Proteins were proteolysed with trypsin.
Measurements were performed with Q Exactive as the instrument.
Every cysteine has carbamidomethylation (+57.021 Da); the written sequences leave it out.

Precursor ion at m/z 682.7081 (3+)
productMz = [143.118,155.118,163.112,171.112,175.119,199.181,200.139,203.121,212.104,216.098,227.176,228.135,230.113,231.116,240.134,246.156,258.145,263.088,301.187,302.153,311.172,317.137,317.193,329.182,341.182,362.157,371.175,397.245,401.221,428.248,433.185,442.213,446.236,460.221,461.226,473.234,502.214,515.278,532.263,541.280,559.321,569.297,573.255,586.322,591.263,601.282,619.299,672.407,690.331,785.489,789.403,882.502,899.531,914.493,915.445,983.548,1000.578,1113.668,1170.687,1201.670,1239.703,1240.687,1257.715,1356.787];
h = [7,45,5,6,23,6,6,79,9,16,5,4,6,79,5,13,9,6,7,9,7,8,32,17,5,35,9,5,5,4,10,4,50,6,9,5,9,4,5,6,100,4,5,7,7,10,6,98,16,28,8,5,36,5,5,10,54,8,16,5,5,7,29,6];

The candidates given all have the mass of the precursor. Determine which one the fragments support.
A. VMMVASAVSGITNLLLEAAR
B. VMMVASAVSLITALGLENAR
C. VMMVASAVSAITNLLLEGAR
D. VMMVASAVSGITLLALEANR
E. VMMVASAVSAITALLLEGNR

A
Matched fragment ions of the b and y series: 20 for A, 12 for B, 12 for C, 14 for D and 11 for E.

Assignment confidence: 0.99
Peak identities: {"143.118": "int. VA-28", "171.112": "int. VA", "175.119": "y1", "199.181": "int. LL-28", "200.139": "int. NL-28", "203.121": "a2", "212.104": "int. ASA-18", "216.098": "int. TN", "227.176": "int. LL", "228.135": "int. NL", "230.113": "int. ASA", "231.116": "b2", "240.134": "int. VAS-18", "246.156": "y2", "258.145": "int. VAS", "263.088": "int. MM", "302.153": "int. MVA", "311.172": "int. ITN-18", "317.193": "y3", "329.182": "int. ITN", "362.157": "b3", "446.236": "y4", "461.226": "b4", "532.263": "b5", "559.321": "y5", "601.282": "b6-18", "619.299": "b6", "672.407": "y6", "690.331": "b7", "785.489": "y7", "789.403": "b8", "882.502": "y8-17", "899.531": "y8", "915.445": "b10-18", "983.548": "y9-17", "1000.578": "y9", "1113.668": "y10", "1170.687": "y11", "1239.703": "y12-18", "1240.687": "y12-17", "1257.715": "y12", "1356.787": "y13"}